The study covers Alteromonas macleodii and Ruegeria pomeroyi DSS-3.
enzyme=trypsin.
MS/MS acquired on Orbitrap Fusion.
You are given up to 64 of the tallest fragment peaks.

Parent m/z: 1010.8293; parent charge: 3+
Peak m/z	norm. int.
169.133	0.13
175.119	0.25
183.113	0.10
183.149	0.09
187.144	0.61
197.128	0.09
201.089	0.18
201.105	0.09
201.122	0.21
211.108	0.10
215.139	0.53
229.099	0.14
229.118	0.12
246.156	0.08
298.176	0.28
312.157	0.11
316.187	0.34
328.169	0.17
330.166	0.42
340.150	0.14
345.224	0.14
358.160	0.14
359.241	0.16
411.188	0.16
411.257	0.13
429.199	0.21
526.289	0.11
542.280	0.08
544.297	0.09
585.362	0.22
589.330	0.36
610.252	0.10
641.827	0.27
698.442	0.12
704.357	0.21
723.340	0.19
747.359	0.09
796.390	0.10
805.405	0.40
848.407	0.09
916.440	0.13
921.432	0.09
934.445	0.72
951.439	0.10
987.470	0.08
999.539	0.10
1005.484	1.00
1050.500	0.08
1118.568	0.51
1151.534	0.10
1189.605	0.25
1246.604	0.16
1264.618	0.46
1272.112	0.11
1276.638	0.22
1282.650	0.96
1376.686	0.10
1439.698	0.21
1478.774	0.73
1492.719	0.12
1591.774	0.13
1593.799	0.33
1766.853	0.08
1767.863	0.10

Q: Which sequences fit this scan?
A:
#1 EVEAIGTNAHELPMVYSALAETDTELAR (0.99)

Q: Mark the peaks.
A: 175.12 (y1 +R), 246.16 (y2 +A), 359.24 (y3 +L), 589.33 (y5 +TE), 704.36 (y6 +D), 805.41 (y7 +T), 934.45 (y8 +E), 1005.48 (y9 +A), 1118.57 (y10 +L), 1189.61 (y11 +A), 1276.64 (y12 +S), 1439.70 (y13 +Y), 1766.85 (y16 +PMV), 229.12 (b2 +EV), 358.16 (b3 +E), 429.20 (b4 +A), 542.28 (b5 +I), 1151.53 (b11), 1264.62 (b12 +L), 1492.72 (b14 +PM), 1591.77 (b15 +V), 796.39 (b15²⁺), 921.43 (b17²⁺ +YS), 1272.11 (b24²⁺), 916.44 (y8-H2O), 987.47 (y9-H2O), 211.11 (b2-H2O), 340.15 (b3-H2O), 411.19 (b4-H2O), 1246.60 (b12-H2O), 201.12 (a2), 330.17 (a3), 201.09 (internal-EA), 201.11 (internal-PM-CO), 229.10 (internal-PM), 328.17 (internal-PMV), 1767.86 (y16 isotope)
Probably co-isolated: TITIDPVPADADDLPDLLK, 2+, precursor 1011.54. Ions: 215.14 (b2), 316.19 (b3), 544.30 (b5), 585.36 (y5), 698.44 (y6), 999.54 (y9), 1282.65 (y12), 1478.77 (y14), 1593.80 (y15)